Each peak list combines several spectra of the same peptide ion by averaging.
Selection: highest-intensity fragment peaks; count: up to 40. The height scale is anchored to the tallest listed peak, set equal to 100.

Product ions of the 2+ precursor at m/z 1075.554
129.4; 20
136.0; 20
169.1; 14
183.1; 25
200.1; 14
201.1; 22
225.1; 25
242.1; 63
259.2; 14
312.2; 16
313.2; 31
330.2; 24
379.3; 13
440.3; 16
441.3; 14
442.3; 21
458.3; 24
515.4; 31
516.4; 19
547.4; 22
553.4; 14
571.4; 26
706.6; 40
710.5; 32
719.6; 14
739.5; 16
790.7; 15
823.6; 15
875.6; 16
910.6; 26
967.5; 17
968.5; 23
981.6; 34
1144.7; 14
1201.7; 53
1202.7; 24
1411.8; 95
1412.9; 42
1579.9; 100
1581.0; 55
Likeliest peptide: IQAEEPAPIGYASIYGELTK (very strong, 99%)
PTMs: none; Formula: C98H152N22O32; Order not fixed by the main ion series: I1-Q2, P6-A7, P8-I9, G16-K20
Assigned peaks: 225.1 -> b2-NH3, 242.1 -> b2, 313.2 -> b3, 442.3 -> b4, 547.4 -> y5, 553.4 -> b5-H2O, 571.4 -> b5, 706.6 -> y13^2, 710.5 -> y6, 739.5 -> b7, 790.7 -> y15^2, 823.6 -> y7, 910.6 -> y8, 981.6 -> y9, 1144.7 -> y10, 1201.7 -> y11, 1202.7 -> y11 13C, 1411.8 -> y13, 1412.9 -> y13 13C, 1579.9 -> y15, 1581.0 -> y15 13C

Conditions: The analysed material came from Zea mays. Precursors were fragmented using HCD. Fragments were measured at unit resolution, so match them within 0.5 m/z.